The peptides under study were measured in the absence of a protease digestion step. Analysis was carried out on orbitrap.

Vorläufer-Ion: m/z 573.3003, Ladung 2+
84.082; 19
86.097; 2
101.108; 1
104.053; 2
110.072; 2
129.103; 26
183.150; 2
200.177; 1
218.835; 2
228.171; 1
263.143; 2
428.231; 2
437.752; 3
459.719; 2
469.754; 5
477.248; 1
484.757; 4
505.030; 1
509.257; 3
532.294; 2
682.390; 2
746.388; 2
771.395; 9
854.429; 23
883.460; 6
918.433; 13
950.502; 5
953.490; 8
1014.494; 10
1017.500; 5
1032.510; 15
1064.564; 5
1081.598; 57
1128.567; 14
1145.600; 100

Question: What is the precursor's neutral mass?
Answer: With 1.00728 as the proton mass, (m/z − 1.00728) × 2 = 1144.586 Da.

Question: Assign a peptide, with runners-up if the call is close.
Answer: KVM(ox)SQRHMI
Confidence in the match: very strong, 99%

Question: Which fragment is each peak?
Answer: 263.143 y2, 771.395 y6, 918.433 y7, 459.719 y7++, 1017.500 y8, 509.257 y8++, 228.171 b2, 883.460 b7, 1014.494 b8, 854.429 y7-CH4SO, 950.502 b8-CH4SO, 101.108 a1, 200.177 a2, 1145.600 p, 84.082 K-NH3 immonium, 86.097 L/I immonium, 104.053 M immonium, 110.072 H immonium